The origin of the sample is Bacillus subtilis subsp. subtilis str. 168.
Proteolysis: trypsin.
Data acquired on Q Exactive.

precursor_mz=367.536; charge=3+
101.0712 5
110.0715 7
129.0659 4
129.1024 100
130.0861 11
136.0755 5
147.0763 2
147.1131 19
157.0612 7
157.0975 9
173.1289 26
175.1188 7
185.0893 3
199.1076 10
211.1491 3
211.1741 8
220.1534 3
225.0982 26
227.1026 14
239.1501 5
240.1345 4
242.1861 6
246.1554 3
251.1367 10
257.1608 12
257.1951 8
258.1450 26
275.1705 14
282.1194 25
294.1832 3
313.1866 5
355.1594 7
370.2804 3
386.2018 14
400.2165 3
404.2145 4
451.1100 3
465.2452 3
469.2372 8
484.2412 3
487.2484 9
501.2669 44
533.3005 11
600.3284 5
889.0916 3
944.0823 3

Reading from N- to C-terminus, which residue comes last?
Lysine, written K.

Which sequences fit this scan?
#1 LKGVSDPEQK - 99%

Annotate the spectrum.
mz,ion
147.11,y1
275.17,y2
404.21,y3
501.27,y4
251.14,y4²⁺
242.19,b2
600.33,b6
129.10,y1-H2O
130.09,y1-NH3
257.16,y2-H2O
258.15,y2-NH3
386.20,y3-H2O
484.24,y4-NH3
469.24,b9-NH3²⁺
355.16,internal PEQ
101.07,imm(Q)

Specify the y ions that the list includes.
y1, y2, y3 and y4.